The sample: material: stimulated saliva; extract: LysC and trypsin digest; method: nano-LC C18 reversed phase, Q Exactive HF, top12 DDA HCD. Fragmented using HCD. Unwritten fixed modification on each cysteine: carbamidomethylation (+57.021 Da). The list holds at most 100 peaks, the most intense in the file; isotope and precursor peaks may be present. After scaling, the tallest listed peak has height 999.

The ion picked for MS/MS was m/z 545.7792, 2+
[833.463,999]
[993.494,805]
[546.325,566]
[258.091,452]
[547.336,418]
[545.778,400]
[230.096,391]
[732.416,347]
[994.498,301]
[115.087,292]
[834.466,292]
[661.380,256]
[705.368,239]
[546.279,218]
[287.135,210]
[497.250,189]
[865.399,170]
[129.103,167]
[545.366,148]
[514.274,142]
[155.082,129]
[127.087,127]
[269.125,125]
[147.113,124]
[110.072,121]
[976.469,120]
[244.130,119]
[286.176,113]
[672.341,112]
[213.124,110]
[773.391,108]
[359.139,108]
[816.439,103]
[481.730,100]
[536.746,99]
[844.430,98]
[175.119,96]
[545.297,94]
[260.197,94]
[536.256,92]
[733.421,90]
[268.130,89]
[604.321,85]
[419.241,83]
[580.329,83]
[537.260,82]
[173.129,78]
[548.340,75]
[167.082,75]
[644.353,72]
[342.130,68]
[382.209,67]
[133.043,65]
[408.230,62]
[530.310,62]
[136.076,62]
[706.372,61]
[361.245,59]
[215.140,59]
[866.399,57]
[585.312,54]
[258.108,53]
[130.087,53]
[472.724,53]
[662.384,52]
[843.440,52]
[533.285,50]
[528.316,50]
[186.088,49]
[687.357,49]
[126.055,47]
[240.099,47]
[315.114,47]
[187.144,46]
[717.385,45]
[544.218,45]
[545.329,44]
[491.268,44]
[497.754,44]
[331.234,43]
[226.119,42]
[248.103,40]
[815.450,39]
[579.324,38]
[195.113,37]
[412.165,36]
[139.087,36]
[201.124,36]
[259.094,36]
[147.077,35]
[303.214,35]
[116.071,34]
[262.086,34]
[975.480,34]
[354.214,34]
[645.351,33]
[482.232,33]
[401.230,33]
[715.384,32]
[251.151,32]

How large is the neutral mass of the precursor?
Evaluating 2 × (m/z − 1.00728) gives 1089.544 Da.

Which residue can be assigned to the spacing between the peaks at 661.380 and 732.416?
Between the peaks lies a gap of 71.036, matching alanine (A), for which the residue mass is 71.037.

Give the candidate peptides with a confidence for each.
{"PCTANPFRK": 0.99}

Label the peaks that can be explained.
y7+ = 833.463 | y8+ = 993.494 | b2+ = 258.091 | precursor++ = 545.778 | a2+ = 230.096 | y6+ = 732.416 | y8+ isotope = 994.498 | y7+ isotope = 834.466 | y5+ = 661.380 | precursor++ isotope = 546.279 | int. TAN = 287.135 | y8++ = 497.250 | y1-H2O+ = 129.103 | int. TAN-H2O = 269.125 | y1+ = 147.113 | y8-NH3+ = 976.469 | b3+ = 359.139 | y7-NH3+ = 816.439 | y6+ isotope = 733.421 | y5-NH3+ = 644.353 | immonium C(cam) = 133.043 | y7-H2O++ = 408.230 | y4-NH3+ = 530.310 | y1-NH3+ = 130.087 | b8++ = 472.724 | y5+ isotope = 662.384 | int. AN = 186.088 | y8++ isotope = 497.754 | y7-H2O+ = 815.450 | b4-H2O+ = 412.165 | b2+ isotope = 259.094 | y2+ = 303.214 | int. CT = 262.086 | y8-H2O+ = 975.480 | y5-NH3+ isotope = 645.351 | int. PFR = 401.230 | y6-NH3+ = 715.384

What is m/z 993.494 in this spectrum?
The peak at m/z 993.494 is y8+: the last 8 residues (CTANPFRK), charge 1+.

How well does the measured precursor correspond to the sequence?
That is an error of +4.5 ppm, since the calculated m/z is 545.7768.

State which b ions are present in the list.
b2, b3 and b8.